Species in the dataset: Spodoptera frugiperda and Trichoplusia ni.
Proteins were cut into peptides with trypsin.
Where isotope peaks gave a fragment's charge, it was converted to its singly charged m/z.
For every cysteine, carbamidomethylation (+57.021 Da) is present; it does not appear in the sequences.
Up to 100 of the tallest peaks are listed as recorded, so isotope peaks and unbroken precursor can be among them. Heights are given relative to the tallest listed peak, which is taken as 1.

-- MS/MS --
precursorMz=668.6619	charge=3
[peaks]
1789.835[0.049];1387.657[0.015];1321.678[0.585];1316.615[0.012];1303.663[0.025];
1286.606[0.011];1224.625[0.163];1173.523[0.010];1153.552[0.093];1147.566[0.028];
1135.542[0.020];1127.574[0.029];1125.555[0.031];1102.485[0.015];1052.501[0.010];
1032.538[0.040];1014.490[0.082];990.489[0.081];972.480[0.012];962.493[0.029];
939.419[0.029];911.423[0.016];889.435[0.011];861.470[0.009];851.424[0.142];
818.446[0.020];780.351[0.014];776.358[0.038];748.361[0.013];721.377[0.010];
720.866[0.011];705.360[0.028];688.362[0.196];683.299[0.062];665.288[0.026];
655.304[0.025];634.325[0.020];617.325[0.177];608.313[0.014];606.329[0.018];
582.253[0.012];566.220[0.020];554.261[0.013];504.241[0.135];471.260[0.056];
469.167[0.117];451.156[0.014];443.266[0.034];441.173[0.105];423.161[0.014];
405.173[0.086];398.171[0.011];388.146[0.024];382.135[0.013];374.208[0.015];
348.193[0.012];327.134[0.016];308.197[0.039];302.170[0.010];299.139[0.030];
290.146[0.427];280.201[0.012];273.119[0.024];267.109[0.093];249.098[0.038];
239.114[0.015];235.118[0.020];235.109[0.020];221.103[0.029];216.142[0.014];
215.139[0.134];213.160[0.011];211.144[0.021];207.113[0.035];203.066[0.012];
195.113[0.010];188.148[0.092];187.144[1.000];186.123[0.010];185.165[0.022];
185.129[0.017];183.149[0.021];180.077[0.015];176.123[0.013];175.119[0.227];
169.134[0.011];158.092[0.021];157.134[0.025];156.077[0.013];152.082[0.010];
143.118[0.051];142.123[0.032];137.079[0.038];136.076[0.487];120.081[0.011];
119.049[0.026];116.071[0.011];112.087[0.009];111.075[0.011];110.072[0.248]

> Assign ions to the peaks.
{"110.07": "H immonium", "111.08": "H immonium iso1", "112.09": "R-NH3 immonium", "136.08": "Y immonium", "137.08": "Y immonium iso1", "157.13": "int(AL-CO)", "158.09": "y1-NH3", "175.12": "y1", "176.12": "y1 iso1", "183.15": "int(PL-CO)", "185.13": "int(AL)", "185.17": "int(LV-CO)", "187.14": "a2", "188.15": "a2 iso1", "195.11": "int(PP)", "203.07": "int(SD)", "207.11": "int(YA-CO)", "211.14": "int(PL)", "213.16": "int(LV)", "215.14": "b2", "216.14": "b2 iso1", "235.11": "int(YA)", "235.12": "int(HP)", "239.11": "int(EH-CO)", "249.10": "int(EH-H2O)", "267.11": "int(EH)", "273.12": "y2-NH3", "290.15": "y2", "299.14": "int(YY-CO)", "302.17": "b3", "308.20": "int(PPL)", "327.13": "int(YY)", "348.19": "int(YAL)", "374.21": "int(PLY)", "382.14": "int(DEH)", "388.15": "y3-NH3", "398.17": "int(YYA)", "405.17": "y3", "469.17": "int(SDEH)", "471.26": "int(PPLY)", "504.24": "y4", "617.33": "y5", "634.33": "int(PPLYY)", "655.30": "a6", "665.29": "b6-H2O", "683.30": "b6", "688.36": "y6", "705.36": "int(PPLYYA)", "720.87": "y12-H2O++", "780.35": "b7", "851.42": "y7", "962.49": "a9", "972.48": "b9-H2O", "990.49": "b9", "1014.49": "y8", "1125.56": "a10", "1127.57": "y9", "1135.54": "b10-H2O", "1153.55": "b10", "1224.63": "y10", "1303.66": "y11-H2O", "1316.62": "b11", "1321.68": "y11", "1387.66": "b12", "1789.84": "y15"}

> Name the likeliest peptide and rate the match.
TLSDEHPPLYYALVDDR - very strong

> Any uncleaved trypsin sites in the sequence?
No, none.

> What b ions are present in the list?
b2, b3, b6, b7, b9, b10, b11 and b12.

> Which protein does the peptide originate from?
Rabankyrin-5 (LOC118274520, A0A9R0EP20, Spodoptera frugiperda), residues 397 to 413 (not unique: other genes encoding it, 2).